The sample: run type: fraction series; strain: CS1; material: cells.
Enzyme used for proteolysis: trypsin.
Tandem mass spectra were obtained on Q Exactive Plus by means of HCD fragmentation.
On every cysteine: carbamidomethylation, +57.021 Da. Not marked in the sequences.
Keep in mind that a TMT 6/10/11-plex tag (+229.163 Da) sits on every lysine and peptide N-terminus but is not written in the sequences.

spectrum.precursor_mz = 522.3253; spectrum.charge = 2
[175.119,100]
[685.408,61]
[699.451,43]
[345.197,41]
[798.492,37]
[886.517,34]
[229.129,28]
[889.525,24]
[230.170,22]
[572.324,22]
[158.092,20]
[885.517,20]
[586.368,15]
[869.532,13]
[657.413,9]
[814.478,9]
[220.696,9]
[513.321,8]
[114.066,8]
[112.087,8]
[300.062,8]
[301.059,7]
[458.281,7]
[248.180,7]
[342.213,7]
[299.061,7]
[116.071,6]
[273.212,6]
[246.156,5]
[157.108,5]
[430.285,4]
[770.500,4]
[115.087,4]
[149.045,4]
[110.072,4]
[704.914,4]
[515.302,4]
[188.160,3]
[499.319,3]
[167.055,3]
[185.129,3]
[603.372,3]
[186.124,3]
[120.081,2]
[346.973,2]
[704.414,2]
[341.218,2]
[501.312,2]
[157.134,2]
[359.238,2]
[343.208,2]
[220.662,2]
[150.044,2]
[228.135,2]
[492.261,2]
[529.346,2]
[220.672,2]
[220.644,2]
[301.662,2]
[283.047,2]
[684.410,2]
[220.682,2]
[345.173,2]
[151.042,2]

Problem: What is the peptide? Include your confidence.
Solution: DLGGLLAR
Chance of being right: 99%

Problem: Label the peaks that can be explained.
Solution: {"175.12": "y1", "685.41": "b5", "699.45": "y7", "345.20": "b1", "798.49": "b6", "229.13": "y2-NH3", "230.17": "intact tag", "572.32": "b4", "158.09": "y1-NH3", "586.37": "y6", "869.53": "b7", "657.41": "a5", "513.32": "precursor-H2O++", "112.09": "imm(R-NH3)", "458.28": "b2", "342.21": "y3-NH3", "246.16": "y2", "157.11": "y1-H2O", "430.29": "a2", "770.50": "a6", "515.30": "b3", "185.13": "int(LA)", "341.22": "int(LGGL)", "157.13": "int(LA-CO)", "359.24": "y3", "228.14": "int(LGG)", "529.35": "y5"}

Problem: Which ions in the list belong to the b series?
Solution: b1, b2, b3, b4, b5, b6 and b7.

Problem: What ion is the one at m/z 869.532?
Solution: m/z 869.532 is b7: the first 7 residues (DLGGLLA), charge 1+.

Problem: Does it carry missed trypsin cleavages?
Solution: No, none.

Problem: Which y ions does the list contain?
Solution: y1, y2, y3, y5, y6 and y7.